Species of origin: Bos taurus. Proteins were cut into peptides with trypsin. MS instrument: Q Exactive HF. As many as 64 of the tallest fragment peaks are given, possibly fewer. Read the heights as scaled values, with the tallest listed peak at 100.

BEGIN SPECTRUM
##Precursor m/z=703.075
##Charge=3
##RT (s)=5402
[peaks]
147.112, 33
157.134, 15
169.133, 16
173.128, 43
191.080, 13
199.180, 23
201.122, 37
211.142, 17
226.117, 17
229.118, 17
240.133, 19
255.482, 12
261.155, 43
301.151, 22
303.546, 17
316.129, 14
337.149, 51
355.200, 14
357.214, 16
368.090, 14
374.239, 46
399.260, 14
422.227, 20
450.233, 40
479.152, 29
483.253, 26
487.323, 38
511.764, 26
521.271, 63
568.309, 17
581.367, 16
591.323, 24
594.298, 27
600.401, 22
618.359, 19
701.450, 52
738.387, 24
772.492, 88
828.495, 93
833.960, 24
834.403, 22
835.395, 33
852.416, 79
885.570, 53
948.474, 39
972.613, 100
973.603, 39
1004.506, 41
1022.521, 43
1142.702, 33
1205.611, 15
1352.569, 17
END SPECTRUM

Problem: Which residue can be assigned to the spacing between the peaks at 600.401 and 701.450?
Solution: Subtraction gives 101.049, which matches the residue mass of threonine (T) (101.048).

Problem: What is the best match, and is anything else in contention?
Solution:
* QPQLAAENLGISLATLLLNK | 0.99

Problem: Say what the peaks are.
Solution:
147.112	y1
261.155	y2
374.239	y3
487.323	y4
600.401	y5
701.450	y6
772.492	y7
885.570	y8
972.613	y9
1142.702	y11
226.117	b2
738.387	b7
852.416	b8
1022.521	b10
357.214	y3-NH3
337.149	b3-NH3
450.233	b4-NH3
521.271	b5-NH3
591.323	b6-H2O
834.403	b8-H2O
835.395	b8-NH3
948.474	b9-NH3
1004.506	b10-H2O
1205.611	b12-NH3
173.128	internal IS-CO
201.122	internal IS
399.260	internal LATL

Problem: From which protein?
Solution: Porphobilinogen deaminase (HMBS, Q2KIN5), residues 326 to 345.

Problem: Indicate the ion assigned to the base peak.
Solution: m/z 972.613 is assigned as y9, that is, the last 9 residues (SLATLLLNK), charge 1+.

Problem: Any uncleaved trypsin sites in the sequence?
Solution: No, none.

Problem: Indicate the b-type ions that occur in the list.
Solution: b2, b7, b8 and b10.